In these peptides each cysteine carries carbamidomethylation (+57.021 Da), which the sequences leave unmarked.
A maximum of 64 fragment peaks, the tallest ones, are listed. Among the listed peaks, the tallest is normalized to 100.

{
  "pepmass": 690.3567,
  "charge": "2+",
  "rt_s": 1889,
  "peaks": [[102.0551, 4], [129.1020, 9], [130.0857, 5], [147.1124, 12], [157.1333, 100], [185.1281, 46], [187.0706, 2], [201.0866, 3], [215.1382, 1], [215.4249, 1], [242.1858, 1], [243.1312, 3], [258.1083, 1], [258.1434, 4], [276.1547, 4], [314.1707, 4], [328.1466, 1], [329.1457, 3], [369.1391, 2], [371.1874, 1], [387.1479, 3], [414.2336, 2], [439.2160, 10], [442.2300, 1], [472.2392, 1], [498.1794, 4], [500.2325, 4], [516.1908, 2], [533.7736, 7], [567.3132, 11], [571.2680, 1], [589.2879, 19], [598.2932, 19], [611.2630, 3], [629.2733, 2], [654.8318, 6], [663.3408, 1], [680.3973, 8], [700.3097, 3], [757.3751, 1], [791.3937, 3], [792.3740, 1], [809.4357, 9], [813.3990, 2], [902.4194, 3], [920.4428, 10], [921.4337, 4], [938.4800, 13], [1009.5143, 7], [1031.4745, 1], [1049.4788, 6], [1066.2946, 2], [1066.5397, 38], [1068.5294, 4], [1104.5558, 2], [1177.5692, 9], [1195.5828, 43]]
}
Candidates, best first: {"AIEGAEELKYEK": 0.99}
Mods: none | Calculated mass: 1378.6980 Da | Error: +0.6 ppm | Matched intensity: 87% | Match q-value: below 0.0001 | Protein: Uncharacterized protein (100118565, A0A7M6UW47) | Protein's organism: Nasonia vitripennis
Ions assigned: 147.1124 = y1; 276.1547 = y2; 439.2160 = y3; 567.3132 = y4; 680.3973 = y5; 809.4357 = y6; 938.4800 = y7; 1009.5143 = y8; 1066.5397 = y9; 533.7736 = y9^2; 1195.5828 = y10; 598.2932 = y10^2; 654.8318 = y11^2; 185.1281 = b2; 314.1707 = b3; 371.1874 = b4; 442.2300 = b5; 571.2680 = b6; 700.3097 = b7; 813.3990 = b8; 1104.5558 = b10; 129.1020 = y1-18; 130.0857 = y1-17; 258.1434 = y2-18; 1177.5692 = y10-18; 589.2879 = y10-18^2; 157.1333 = a2; 414.2336 = a5; 187.0706 = internal EG; 201.0866 = internal AE; 215.1382 = internal IE-28; 242.1858 = internal LK; 243.1312 = internal IE; 258.1083 = internal EGA; 387.1479 = internal EGAE; 102.0551 = imm(E)

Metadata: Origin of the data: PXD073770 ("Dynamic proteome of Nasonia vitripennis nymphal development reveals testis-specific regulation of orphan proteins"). Material from Nasonia vitripennis was analysed. The peptides come from proteins digested with trypsin. Acquisition was done on Q Exactive HF.